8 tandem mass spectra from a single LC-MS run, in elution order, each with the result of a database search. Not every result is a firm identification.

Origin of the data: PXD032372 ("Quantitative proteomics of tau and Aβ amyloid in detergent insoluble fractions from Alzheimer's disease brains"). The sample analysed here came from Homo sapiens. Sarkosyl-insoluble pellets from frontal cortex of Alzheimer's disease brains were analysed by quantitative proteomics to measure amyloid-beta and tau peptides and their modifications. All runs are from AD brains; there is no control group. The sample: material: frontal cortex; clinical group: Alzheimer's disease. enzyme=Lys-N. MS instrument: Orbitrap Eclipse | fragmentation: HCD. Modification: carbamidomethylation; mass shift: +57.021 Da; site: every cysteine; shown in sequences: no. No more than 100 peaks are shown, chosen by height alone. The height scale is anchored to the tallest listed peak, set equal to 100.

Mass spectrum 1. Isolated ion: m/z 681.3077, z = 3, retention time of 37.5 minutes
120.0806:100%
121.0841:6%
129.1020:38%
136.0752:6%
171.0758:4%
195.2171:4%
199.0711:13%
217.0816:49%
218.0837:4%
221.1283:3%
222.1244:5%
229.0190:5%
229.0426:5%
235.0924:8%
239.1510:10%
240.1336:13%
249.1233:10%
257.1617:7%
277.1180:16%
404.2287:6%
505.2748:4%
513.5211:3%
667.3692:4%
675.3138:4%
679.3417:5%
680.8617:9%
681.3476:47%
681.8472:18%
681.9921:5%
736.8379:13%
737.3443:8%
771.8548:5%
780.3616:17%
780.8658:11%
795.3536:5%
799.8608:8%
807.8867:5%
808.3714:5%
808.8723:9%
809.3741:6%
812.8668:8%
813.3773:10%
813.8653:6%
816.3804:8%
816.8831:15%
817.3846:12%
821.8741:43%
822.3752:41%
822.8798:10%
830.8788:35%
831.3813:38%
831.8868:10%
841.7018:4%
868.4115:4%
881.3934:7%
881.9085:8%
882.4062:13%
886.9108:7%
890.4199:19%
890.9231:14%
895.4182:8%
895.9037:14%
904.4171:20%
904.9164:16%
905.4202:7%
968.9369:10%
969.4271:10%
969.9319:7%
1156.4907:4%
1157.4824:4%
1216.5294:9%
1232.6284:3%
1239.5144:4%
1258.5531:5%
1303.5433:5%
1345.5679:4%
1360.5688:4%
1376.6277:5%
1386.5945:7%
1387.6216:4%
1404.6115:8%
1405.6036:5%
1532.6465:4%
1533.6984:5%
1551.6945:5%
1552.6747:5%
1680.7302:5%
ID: KQFTSSTSYNRGDSTFES [confident, 99%]
Share of listed intensity explained: 55%
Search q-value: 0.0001
Assigned peaks: 120.08 [b2-18^2], 136.08 [Y immonium], 217.08 [y2-18], 218.08 [y2-18 13C], 221.13 [int FT-28], 235.09 [y2], 239.15 [b2-18], 240.13 [b2-17], 249.12 [int FT], 257.16 [b2], 277.12 [int FE], 404.23 [b3], 505.27 [b4], 675.31 [p-18^3], 679.34 [b6], 736.84 [b13^2], 737.34 [b13^2 13C], 771.85 [b14-17^2], 780.36 [b14^2], 780.87 [b14^2 13C], 821.87 [b15-18^2], 822.38 [b15-18^2 13C], 822.88 [b15-18^2 13C2], 830.88 [b15^2], 831.38 [b15^2 13C], 831.89 [b15^2 13C2], 895.42 [b16-18^2], 895.90 [b16-17^2], 904.42 [b16^2], 904.92 [b16^2 13C], 905.42 [b16^2 13C2], 968.94 [b17^2], 1345.57 [y12-18]

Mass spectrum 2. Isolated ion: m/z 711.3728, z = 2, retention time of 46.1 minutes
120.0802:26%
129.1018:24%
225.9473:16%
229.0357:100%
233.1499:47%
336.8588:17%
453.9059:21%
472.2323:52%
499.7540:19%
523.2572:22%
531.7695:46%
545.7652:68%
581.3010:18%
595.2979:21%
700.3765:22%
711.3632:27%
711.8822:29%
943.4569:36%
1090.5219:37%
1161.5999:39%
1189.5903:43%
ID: KRTNAENEFVTI [probable, 90%]
Share of listed intensity explained: 54%
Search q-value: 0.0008
Assigned peaks: 120.08 [F immonium], 233.15 [y2], 472.23 [b8^2], 545.77 [b9^2], 595.30 [b10^2], 700.38 [b6], 943.46 [b8], 1090.52 [b9], 1161.60 [a10], 1189.59 [b10]

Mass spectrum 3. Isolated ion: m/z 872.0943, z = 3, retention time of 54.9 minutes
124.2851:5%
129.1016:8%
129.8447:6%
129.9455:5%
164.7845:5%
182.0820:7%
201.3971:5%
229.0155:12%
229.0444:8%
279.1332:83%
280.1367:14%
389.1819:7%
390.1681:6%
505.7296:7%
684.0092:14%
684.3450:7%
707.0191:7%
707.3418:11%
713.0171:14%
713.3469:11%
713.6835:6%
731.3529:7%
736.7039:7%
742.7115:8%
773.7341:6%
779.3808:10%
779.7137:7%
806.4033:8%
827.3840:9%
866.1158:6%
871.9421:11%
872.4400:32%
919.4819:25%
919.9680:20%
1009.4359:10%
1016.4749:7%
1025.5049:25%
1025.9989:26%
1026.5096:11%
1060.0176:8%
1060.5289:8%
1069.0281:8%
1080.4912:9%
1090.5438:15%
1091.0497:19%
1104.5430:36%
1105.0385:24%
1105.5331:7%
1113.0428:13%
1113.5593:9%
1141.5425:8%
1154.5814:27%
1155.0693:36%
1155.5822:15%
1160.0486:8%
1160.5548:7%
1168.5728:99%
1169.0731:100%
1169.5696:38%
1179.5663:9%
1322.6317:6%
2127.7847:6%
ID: KPNAAIRDCDRAIEINPDSAQPY [probable, 90%]
Share of listed intensity explained: 55%
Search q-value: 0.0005
Assigned peaks: 182.08 [y1], 279.13 [y2], 280.14 [y2 13C], 389.18 [y3-18], 390.17 [y3-17], 919.48 [b16^2], 1025.50 [b18^2], 1026.00 [b18^2 13C], 1026.51 [b18^2 13C2], 1060.02 [b19-18^2], 1069.03 [b19^2], 1104.54 [b20^2], 1105.04 [b20^2 13C], 1105.53 [b20^2 13C2], 1141.54 [b10], 1160.05 [b21-17^2], 1160.55 [b21-17^2 13C], 1168.57 [b21^2], 1169.07 [b21^2 13C], 1169.57 [b21^2 13C2]

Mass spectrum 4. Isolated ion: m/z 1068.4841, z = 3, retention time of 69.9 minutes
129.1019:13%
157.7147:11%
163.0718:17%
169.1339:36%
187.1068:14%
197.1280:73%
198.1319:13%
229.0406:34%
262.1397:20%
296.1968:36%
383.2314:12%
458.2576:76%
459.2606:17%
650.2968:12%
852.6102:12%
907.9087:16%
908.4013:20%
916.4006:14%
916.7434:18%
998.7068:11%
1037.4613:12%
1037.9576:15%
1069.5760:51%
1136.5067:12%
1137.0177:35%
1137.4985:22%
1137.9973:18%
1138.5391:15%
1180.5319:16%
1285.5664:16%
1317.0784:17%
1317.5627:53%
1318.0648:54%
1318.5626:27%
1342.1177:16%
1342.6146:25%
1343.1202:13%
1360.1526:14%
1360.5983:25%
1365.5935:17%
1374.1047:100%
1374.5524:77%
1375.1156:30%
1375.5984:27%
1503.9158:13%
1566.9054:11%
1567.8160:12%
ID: KLESDVSAQM[Oxidation]EYCRTPCTVSCNIPVVSG [possible, 60%]
Assigned peaks: 163.07 [y2], 262.14 [y3], 458.26 [b4], 459.26 [b4 13C], 907.91 [b15^2], 1136.51 [b19^2]

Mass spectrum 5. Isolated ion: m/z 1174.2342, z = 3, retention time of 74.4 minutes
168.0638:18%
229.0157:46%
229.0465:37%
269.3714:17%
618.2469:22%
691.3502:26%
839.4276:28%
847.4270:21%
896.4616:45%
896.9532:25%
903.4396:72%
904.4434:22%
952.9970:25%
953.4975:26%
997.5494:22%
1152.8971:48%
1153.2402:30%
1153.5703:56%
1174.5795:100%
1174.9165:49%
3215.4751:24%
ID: KCDVDIRKDLYANTVLSGGTTM[Oxidation]YPGIADRM[Oxidation]Q [possible, 60%]
Assigned peaks: 618.25 [b5], 896.46 [b15^2], 903.44 [y8], 904.44 [y8 13C], 953.00 [b16^2], 953.50 [b16^2 13C], 1152.90 [p-64^3], 1153.24 [p-64^3 13C], 1153.57 [p-64^3 13C2], 3215.48 [y29-17]

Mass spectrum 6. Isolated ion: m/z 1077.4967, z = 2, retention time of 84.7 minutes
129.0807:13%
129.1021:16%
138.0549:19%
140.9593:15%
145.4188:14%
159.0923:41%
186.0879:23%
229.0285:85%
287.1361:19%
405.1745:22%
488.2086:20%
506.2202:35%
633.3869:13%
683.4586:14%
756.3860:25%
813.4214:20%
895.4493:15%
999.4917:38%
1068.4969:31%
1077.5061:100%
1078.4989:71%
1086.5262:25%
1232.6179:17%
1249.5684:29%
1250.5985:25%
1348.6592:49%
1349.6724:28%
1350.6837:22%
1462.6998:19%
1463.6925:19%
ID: KGQIEEAGWSYVGGWTGQGGS [probable, 90%]
Share of listed intensity explained: 61%
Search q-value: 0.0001
Assigned peaks: 159.09 [W immonium], 186.09 [int GQ], 287.14 [int TGQ], 405.17 [y5], 488.21 [y6-18], 506.22 [y6], 756.39 [b7], 813.42 [b8], 999.49 [b9], 1068.50 [p-18^2], 1077.51 [p^2], 1086.53 [b10], 1348.66 [b12], 1349.67 [b12 13C], 1350.68 [b12 13C2], 1462.70 [b14], 1463.69 [b14 13C]

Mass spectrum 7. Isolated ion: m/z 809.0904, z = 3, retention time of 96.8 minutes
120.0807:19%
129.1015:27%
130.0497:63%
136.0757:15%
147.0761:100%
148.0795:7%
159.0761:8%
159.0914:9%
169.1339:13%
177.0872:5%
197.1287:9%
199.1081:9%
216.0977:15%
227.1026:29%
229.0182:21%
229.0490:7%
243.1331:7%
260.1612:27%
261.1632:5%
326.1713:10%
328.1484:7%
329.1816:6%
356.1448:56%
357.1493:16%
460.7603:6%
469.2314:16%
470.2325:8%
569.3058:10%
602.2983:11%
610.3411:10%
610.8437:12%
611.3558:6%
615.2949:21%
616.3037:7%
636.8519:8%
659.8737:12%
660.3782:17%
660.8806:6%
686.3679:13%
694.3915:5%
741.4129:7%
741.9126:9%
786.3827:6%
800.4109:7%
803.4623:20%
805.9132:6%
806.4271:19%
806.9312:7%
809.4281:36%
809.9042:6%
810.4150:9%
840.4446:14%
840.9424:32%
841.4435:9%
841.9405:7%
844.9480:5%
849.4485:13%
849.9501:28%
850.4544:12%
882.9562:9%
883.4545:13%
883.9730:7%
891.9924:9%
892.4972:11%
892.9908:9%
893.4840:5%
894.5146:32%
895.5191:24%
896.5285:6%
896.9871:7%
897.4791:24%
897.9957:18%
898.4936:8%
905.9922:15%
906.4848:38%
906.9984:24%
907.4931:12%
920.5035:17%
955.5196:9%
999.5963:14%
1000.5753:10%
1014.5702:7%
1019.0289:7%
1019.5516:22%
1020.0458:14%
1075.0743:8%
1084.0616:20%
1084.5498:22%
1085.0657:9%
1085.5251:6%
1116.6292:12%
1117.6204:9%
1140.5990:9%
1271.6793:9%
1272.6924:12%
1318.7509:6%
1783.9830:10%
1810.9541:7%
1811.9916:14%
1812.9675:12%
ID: KRLGPGGLDPVEVYESLPEELQ [probable, 90%]
Share of listed intensity explained: 44%
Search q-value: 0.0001
Assigned peaks: 130.05 [y1-17], 136.08 [Y immonium], 147.08 [y1], 148.08 [y1 13C], 243.13 [y2-17], 260.16 [y2], 261.16 [y2 13C], 326.17 [int LDP], 356.14 [int PEE], 357.15 [int PEE 13C], 469.23 [int LPEE], 470.23 [int LPEE 13C], 610.34 [b12^2], 610.84 [b12^2 13C], 615.29 [y5], 616.30 [y5 13C], 659.87 [b13^2], 660.38 [b13^2 13C], 660.88 [b13^2 13C2], 741.41 [b14^2], 741.91 [b14^2 13C], 805.91 [b15^2], 840.44 [b16-18^2], 840.94 [b16-17^2], 841.44 [b16-17^2 13C], 841.94 [b16-17^2 13C2], 849.45 [b16^2], 894.51 [b9], 895.52 [b9 13C], 896.53 [b9 13C2], 896.99 [b17-18^2], 897.48 [b17-17^2], 905.99 [b17^2], 1019.03 [b19^2], 1318.75 [b13], 1810.95 [b17]

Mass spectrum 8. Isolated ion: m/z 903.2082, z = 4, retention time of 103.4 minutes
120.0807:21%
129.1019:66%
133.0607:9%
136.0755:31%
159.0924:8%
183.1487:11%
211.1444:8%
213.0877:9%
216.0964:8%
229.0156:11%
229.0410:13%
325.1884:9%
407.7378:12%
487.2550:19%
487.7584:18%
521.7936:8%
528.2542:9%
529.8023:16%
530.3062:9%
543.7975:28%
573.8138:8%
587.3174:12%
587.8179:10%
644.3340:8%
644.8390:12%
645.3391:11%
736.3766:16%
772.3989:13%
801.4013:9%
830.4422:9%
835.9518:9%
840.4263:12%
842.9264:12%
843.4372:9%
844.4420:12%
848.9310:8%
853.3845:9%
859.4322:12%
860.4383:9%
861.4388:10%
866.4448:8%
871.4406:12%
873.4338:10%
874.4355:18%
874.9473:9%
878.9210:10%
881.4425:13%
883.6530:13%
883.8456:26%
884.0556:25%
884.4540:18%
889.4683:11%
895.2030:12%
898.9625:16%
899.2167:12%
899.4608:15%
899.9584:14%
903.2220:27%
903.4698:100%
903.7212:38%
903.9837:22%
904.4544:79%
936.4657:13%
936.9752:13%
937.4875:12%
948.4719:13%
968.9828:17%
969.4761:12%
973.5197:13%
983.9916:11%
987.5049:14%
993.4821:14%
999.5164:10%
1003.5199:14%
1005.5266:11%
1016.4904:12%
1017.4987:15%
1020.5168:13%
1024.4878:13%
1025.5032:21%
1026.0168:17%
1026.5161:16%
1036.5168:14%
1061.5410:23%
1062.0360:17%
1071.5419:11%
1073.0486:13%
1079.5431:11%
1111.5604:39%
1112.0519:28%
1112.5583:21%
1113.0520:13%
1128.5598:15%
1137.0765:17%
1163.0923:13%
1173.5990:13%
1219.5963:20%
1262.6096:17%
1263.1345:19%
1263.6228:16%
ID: KVQRAVCMLSNTTAIAEAWARLDHKFDLMYA [probable, 90%]
Share of listed intensity explained: 26%
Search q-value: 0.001
Assigned peaks: 120.08 [F immonium], 136.08 [Y immonium], 159.09 [W immonium], 211.14 [b2-17], 487.26 [b8^2], 487.76 [b8^2 13C], 528.25 [int DHKF], 543.80 [b9^2], 587.32 [b10^2], 587.82 [b10^2 13C], 644.33 [b11^2], 644.84 [b11^2 13C], 645.34 [b11^2 13C2], 736.38 [b13-18^2], 772.40 [b14-17^2], 898.96 [p-17^4], 899.22 [p-17^4 13C], 899.46 [p-17^4 13C2], 968.98 [y16^2], 969.48 [y16^2 13C], 973.52 [b8], 1016.49 [y17-18^2], 1024.49 [y8], 1025.50 [y17^2], 1111.56 [y19^2], 1173.60 [b10], 1262.61 [y22^2]